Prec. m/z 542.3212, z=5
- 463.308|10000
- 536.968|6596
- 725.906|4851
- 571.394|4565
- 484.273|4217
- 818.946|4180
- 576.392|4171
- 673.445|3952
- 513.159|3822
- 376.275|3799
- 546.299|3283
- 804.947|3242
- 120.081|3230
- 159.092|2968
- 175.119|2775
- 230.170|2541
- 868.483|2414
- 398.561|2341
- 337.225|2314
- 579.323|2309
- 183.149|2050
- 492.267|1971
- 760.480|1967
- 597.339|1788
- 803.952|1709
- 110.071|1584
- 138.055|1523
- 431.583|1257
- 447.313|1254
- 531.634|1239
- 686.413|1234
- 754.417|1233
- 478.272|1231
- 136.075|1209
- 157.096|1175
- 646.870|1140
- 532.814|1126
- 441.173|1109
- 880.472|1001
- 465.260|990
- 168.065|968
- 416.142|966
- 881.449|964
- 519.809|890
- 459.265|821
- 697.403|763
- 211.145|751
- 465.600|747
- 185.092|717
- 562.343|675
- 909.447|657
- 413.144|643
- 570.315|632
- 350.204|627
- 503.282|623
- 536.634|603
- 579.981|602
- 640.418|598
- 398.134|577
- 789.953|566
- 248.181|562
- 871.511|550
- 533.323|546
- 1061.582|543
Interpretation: [+229.1629]-GGPEK[+229.1629]HEVTGWVLVSPLSK[+229.1629], probability 99%
Modified residues: a TMT 6/10/11-plex tag on the N-terminus, a TMT 6/10/11-plex tag on K5 and a TMT 6/10/11-plex tag on K19
Theoretical neutral mass: 2706.5677 Da
Explained intensity: 57%
Backbone bonds with an ion: 13 of 18
Protein: Insulin-like growth factor-binding protein 7 (IGFBP7, Q16270)
Position in protein: 222-240
Protein's organism: Homo sapiens
Neutral mass: 2706.570 Da
Stretches of unproven order: G1-E4, K5-H6, L13-V14
Labelled peaks:
376.28 → y1
463.31 → y2
576.39 → y3
673.45 → y4
337.23 → y4^2
760.48 → y5
570.32 → b4
532.81 → b6^2
597.34 → b7^2
398.56 → b7^3
646.87 → b8^2
431.58 → b8^3
697.40 → b9^2
465.26 → b9^3
725.91 → b10^2
484.27 → b10^3
818.95 → b11^2
546.30 → b11^3
868.48 → b12^2
579.32 → b12^3
157.10 → int. SP-CO
183.15 → int. PL-CO
185.09 → int. SP
211.15 → int. PL
110.07 → immonium H
159.09 → immonium W
230.17 → intact tag

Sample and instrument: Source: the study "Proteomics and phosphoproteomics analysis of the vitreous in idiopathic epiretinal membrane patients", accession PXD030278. This sample is of Homo sapiens origin. Sample details: material: vitreous humor. Digestion protease: trypsin. Fragmentation: HCD; instrument: Orbitrap Exploris 480.